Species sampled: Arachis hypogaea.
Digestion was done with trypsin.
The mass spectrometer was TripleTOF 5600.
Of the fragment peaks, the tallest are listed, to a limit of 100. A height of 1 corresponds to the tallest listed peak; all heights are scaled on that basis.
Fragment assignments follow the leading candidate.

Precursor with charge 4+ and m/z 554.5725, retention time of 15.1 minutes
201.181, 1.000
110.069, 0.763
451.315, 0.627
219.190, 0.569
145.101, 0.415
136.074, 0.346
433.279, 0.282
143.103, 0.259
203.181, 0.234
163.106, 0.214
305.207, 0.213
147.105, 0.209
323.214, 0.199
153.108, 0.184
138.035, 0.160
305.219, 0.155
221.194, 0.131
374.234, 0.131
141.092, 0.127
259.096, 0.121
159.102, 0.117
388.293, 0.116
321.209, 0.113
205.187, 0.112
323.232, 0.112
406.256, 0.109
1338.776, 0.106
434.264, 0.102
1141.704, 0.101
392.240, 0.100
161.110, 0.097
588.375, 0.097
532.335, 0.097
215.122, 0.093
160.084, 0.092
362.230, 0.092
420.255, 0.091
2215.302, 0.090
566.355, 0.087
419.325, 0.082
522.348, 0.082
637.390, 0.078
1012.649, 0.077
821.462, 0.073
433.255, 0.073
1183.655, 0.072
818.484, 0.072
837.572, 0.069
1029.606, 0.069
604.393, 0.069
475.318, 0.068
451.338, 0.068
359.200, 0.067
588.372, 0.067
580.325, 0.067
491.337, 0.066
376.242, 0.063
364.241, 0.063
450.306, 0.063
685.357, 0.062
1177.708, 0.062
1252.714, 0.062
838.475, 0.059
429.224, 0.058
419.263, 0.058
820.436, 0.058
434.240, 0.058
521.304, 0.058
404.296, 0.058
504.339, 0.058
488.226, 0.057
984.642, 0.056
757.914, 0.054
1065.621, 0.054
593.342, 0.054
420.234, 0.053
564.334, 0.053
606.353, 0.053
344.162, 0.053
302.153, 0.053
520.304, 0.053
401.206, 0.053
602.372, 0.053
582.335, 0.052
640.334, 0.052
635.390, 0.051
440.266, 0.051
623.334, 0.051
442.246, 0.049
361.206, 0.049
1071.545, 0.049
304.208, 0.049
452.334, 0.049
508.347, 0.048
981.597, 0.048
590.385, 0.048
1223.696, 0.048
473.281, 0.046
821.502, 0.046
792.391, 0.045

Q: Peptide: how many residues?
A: Residues: 11.

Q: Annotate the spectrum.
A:
immonium H 110.069
b1 406.256
y1 451.315
y5-H2O(2+) 473.281
a3 564.334
y2 588.375
b8(2+) 757.914
b5 820.436
b6 1252.714

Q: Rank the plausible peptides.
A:
1) [+304.2054]-TGEIDK[+304.2054]FDLHK[+304.2054]: 98%

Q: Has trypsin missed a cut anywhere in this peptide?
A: 1, after K6.

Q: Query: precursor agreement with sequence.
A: The calculated m/z is 554.5767, so the error is -7.6 ppm.

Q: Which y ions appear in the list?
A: y1 and y2.